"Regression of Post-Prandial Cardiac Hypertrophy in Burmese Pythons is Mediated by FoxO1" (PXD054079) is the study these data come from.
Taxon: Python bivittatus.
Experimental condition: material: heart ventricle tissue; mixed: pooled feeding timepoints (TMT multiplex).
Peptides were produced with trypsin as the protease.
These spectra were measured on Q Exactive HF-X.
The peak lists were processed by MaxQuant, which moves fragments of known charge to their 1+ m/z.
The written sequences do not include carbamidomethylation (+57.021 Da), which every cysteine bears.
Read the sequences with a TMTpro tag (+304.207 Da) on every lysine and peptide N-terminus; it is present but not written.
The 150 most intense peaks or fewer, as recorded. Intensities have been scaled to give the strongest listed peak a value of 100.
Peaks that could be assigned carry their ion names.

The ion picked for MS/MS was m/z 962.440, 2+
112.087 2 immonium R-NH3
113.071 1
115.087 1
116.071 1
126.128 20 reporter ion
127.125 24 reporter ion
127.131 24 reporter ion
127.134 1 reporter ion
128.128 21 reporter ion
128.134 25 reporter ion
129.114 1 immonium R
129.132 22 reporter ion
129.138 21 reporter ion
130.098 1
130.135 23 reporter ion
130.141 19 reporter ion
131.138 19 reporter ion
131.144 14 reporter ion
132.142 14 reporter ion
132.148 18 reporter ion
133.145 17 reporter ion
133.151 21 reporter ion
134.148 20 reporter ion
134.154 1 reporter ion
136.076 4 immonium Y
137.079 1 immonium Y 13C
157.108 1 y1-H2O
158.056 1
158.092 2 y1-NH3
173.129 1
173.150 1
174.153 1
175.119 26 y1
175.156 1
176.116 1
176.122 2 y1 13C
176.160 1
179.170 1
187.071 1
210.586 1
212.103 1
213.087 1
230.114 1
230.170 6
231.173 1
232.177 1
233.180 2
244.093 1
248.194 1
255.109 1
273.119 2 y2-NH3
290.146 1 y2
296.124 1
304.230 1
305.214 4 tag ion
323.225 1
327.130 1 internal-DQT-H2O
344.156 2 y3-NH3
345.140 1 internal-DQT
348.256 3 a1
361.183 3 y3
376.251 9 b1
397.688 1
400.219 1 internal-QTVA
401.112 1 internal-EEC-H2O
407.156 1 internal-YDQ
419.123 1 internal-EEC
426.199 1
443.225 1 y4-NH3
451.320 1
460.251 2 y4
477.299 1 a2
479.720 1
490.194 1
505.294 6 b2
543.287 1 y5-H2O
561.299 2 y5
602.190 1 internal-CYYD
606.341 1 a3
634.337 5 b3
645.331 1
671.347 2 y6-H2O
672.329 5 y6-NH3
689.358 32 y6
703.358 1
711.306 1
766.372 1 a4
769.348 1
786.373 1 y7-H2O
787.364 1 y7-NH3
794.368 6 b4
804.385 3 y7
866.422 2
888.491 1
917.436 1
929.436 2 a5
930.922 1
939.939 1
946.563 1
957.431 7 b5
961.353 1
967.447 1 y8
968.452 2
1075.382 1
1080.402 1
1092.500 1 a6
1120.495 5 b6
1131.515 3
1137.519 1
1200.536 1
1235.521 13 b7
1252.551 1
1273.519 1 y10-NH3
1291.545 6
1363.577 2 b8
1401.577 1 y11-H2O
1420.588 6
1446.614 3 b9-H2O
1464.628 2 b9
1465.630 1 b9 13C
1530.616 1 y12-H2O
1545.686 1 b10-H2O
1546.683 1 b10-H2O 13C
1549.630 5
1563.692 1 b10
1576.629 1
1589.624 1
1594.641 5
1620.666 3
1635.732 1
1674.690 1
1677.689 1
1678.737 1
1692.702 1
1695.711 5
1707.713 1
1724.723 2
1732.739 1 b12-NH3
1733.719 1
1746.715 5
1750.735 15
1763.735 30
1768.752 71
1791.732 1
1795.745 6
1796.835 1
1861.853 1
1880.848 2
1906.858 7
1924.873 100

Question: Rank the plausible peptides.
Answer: AEECYYDQTVADR, probability 0.99

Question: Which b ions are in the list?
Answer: b1, b2, b3, b4, b5, b6, b7, b8, b9 and b10.

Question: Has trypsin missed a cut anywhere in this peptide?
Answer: No, none.

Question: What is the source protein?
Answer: Laminin subunit alpha-2-like (LOC103060428, A0A9F2WHX4), residues 137 to 149.

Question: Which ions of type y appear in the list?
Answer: y1, y2, y3, y4, y5, y6, y7 and y8.